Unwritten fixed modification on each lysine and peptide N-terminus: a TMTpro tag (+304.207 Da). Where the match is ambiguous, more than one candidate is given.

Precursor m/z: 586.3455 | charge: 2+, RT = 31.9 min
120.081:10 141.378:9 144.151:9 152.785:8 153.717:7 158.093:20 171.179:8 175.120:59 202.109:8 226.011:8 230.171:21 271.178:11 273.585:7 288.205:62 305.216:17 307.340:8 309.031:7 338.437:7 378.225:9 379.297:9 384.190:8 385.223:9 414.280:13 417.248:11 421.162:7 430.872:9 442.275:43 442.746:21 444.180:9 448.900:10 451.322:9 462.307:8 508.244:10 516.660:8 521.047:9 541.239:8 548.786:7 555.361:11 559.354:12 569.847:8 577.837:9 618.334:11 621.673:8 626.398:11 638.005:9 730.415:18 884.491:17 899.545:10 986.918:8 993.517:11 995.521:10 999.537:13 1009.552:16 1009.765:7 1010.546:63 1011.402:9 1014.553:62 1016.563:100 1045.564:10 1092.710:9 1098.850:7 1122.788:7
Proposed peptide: HIAEELR - 0.50; else HLAEELR - 0.50
Annotated peaks for the leading candidate: y(1) at 175.120, y(2) at 288.205, y(3) at 417.248, y(6) at 730.415, b(1) at 442.275, b(2) at 555.361, b(3) at 626.398, b(4)(2+) at 378.225, b(5) at 884.491, b(5)(2+) at 442.746, y(1)-NH3 at 158.093, y(2)-NH3 at 271.178, a(1) at 414.280, precursor-NH3(2+) at 577.837, cleaved tag at 305.216

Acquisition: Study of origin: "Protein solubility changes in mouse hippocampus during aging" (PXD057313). Derived from Mus musculus. Sample details: run type: fraction series; material: hippocampus; fraction: 27. Protein cleavage by trypsin. How were the spectra acquired? On Orbitrap Exploris 480, using HCD.